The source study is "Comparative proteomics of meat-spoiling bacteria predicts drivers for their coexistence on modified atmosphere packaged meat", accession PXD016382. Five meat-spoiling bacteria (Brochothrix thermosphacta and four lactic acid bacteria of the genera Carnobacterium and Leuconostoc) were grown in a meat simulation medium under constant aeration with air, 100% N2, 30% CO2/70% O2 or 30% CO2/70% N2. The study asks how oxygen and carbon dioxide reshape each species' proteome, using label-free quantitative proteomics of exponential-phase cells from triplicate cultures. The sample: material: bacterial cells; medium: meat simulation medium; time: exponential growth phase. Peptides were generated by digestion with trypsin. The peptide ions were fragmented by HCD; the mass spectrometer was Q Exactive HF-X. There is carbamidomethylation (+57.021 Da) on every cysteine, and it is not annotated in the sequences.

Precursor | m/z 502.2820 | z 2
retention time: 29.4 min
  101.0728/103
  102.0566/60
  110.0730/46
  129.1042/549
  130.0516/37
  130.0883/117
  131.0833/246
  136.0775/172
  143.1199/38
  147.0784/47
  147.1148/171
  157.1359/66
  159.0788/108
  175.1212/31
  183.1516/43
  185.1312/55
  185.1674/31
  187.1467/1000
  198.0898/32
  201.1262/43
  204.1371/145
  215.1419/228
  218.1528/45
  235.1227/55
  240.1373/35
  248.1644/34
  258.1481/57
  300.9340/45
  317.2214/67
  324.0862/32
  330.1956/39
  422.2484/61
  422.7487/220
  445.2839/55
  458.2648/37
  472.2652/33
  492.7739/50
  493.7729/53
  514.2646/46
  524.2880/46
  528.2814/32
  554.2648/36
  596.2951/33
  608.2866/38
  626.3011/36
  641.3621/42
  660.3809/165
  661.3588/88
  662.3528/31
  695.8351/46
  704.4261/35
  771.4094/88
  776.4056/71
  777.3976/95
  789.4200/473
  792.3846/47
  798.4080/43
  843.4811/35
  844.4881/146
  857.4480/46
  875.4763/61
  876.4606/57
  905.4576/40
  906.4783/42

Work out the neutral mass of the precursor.
The neutral mass is 1002.549 Da, from (m/z − 1.00728) × 2.

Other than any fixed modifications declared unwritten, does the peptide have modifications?
Modifications to report: none.

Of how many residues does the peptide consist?
The peptide is 9 residues long.

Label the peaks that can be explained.
y1 +K 147.1148, y2 +A 218.1528, y4 +NL 445.2839, y6 +SQ 660.3809, y7 +E 789.4200, b2 +TL 215.1419, b8 857.4480, y1-H2O 129.1042, y1-NH3 130.0883, y2-NH3 201.1262, y7-H2O 771.4094, a2 187.1467, p-NH3++ 493.7729, imm. Q 101.0728, imm. E 102.0566

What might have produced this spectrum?
TLESQNLAK (0.99)

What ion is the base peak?
It is a2 at m/z 187.1467: the first 2 residues (TL), charge 1+, minus CO.

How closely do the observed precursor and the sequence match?
From the calculated m/z, 502.2746, an error of +14.8 ppm follows.